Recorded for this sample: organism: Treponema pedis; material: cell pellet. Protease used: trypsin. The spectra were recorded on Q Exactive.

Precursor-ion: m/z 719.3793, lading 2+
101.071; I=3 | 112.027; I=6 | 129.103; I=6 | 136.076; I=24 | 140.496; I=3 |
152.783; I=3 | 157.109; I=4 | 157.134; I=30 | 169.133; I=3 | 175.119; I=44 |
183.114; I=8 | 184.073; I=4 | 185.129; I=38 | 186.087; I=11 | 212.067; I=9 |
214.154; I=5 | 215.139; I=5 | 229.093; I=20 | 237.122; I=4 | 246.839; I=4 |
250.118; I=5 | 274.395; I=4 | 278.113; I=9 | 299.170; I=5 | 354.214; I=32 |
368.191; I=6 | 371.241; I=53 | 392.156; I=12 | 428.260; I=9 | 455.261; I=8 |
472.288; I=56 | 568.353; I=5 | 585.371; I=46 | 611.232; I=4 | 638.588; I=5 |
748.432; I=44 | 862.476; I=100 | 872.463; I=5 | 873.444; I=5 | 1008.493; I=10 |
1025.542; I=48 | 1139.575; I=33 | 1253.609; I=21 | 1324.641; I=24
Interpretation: IANNYNYITPVR
Estimated probability: 0.99
PTMs: none; Molecular formula: C65H100N18O19; Precursor error: +2.0 ppm; Explained intensity: 86%; Backbone bonds with an ion: 10 of 11; Observed mass: 1436.744 Da
Fragment annotation:
m/z 136.076: Imm-Y
m/z 157.109: y1-H2O
m/z 157.134: a2
m/z 175.119: y1
m/z 185.129: b2
m/z 186.087: int(AN)
m/z 215.139: int(IT)
m/z 229.093: int(NN)
m/z 250.118: int(NY-CO)
m/z 278.113: int(NY)
m/z 299.170: b3
m/z 354.214: y3-NH3
m/z 371.241: y3
m/z 392.156: int(NNY)
m/z 455.261: y4-NH3
m/z 472.288: y4
m/z 568.353: y5-NH3
m/z 585.371: y5
m/z 748.432: y6
m/z 862.476: y7
m/z 1025.542: y8
m/z 1139.575: y9
m/z 1253.609: y10
m/z 1324.641: y11